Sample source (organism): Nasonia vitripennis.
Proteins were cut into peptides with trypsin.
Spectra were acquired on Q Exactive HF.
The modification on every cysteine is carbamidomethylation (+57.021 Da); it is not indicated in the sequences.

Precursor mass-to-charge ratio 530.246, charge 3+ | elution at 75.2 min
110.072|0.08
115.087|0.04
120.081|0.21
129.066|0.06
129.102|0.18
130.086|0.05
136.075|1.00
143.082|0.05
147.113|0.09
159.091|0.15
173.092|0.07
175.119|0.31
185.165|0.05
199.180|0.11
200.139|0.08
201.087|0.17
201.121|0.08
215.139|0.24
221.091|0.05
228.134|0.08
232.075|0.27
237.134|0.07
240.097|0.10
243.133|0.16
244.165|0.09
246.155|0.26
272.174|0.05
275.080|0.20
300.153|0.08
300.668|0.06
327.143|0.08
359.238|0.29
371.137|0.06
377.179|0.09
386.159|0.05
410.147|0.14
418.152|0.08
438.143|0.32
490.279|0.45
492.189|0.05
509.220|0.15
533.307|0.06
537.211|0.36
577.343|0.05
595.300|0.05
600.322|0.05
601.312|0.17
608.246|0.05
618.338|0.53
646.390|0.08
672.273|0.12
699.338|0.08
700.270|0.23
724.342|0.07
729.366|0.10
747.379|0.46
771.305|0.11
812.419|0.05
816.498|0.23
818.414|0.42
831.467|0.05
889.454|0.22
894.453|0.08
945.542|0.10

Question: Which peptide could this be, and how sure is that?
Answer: CGGYVYAAEQMLAR
Match confidence: near certain, 99%

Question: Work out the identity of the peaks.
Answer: 136.075 = imm. Y, 618.338 = y5, 747.379 = y6, 490.279 = y4, 818.414 = y7, 537.211 = b5, 438.143 = b4, 175.119 = y1, 359.238 = y3, 246.155 = y2, 700.270 = b6, 889.454 = y8, 275.080 = b3, 601.312 = y5-NH3, 201.087 = internal AE, 509.220 = a5, 410.147 = a4, 771.305 = b7, 729.366 = y6-H2O, 377.179 = internal GGYV, 173.092 = internal AE-CO, 221.091 = internal GY, 143.082 = internal AA, 115.087 = internal AA-CO
Likely also present: IEGLLAAFPK, charge 2, m/z 529.82; its peaks: 147.113 = y1, 243.133 = b2, 244.165 = y2, 300.153 = b3, 533.307 = y5, 646.390 = y6, 816.498 = y8, 945.542 = y9